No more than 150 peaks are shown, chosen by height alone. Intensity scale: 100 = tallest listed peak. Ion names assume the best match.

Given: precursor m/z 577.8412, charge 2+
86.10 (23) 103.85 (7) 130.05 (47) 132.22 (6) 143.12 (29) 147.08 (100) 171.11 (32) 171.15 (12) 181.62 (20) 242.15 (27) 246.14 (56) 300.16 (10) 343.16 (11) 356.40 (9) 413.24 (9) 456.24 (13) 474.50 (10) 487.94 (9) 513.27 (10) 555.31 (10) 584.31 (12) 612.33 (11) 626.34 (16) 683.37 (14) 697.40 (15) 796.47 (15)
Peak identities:
- 86.10: imm(L/I)
- 130.05: y(1)-NH3
- 143.12: a(2)
- 147.08: y(1)
- 171.11: b(2)
- 242.15: b(3)
- 246.14: y(2)
- 343.16: int(GVDA)
- 413.24: int(DAII)
- 612.33: b(7)
- 683.37: b(8)
- 796.47: b(9)
Assignment: AVAVGVDAIIVQ (confidence 99%)
Precursor error: -2.4 ppm
Explained intensity: 70%
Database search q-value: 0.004
Specificity: one end was not made by the enzyme

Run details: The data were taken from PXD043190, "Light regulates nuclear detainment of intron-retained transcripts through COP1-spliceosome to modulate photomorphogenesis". This one is from Arabidopsis thaliana. Sample conditions: genotype: DCS1 overexpression (YFP tag); treatment: immunoprecipitation bait DCS1 (YFP tag). Proteins were cut into peptides with trypsin. Peptides were fragmented with HCD and the spectra were recorded on Orbitrap Fusion.